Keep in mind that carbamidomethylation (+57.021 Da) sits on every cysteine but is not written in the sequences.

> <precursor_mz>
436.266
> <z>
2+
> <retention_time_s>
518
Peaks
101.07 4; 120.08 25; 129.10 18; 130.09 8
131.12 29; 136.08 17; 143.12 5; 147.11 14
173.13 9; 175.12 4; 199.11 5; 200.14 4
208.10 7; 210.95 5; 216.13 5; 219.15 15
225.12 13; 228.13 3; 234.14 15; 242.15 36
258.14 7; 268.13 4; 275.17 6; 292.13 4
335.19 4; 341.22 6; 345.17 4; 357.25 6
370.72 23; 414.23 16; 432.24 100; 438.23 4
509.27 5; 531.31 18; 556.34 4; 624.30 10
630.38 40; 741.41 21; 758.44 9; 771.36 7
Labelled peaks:
ion	m/z
y1	147.11
y2	234.14
y3	335.19
y4	432.24
y5	531.31
y6	630.38
y7	758.44
b2	242.15
b3	341.22
y1-H2O	129.10
y1-NH3	130.09
y2-H2O	216.13
y4-H2O	414.23
y7-NH3	741.41
y7-H2O++	370.72
b2-NH3	225.12
internal PT	199.11
internal QV-CO	200.14
internal QV	228.13
imm. Q	101.07
Proposed sequence: IQVVPTSK (prob. 99%)
Modifications: none
Theoretical neutral mass: 870.5175 Da
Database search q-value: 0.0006
Protein match: Probable nucleolar GTP-binding protein 1 (nog1, Q54N72)
Observed mass: 870.517 Da

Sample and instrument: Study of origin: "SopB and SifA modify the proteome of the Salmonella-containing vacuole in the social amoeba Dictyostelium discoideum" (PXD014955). Species in the dataset: Dictyostelium discoideum and Salmonella enterica subsp. enterica serovar Typhimurium str. 14028S. The sample: fraction: gel slice 4. Digested with trypsin. Run on Q Exactive, fragmented with HCD.